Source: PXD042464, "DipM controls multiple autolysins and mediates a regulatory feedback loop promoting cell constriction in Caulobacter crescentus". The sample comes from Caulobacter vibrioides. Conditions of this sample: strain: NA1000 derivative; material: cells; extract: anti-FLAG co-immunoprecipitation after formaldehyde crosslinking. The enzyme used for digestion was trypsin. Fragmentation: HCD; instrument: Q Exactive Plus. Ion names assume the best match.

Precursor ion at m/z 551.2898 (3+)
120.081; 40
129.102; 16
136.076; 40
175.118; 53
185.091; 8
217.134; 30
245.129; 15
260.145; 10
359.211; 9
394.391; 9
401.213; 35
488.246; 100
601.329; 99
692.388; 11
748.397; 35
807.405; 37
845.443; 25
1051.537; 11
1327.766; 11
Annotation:
175.12 → y1
401.21 → y3
488.25 → y4
601.33 → y5
748.40 → y6
845.44 → y7
260.15 → b2
359.21 → b3
807.41 → b7
1051.54 → b9
185.09 → internal SP
217.13 → internal PF-CO
245.13 → internal PF
120.08 → Imm-F
136.08 → Imm-Y
First choice: MKVVAYDPFLSPER
Assignment confidence: confident, 98%
PTMs: none; Theoretical neutral mass: 1650.8440 Da; Explained intensity: 92%; Bonds covered: 8 of 13; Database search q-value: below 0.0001; Observed mass: 1650.848 Da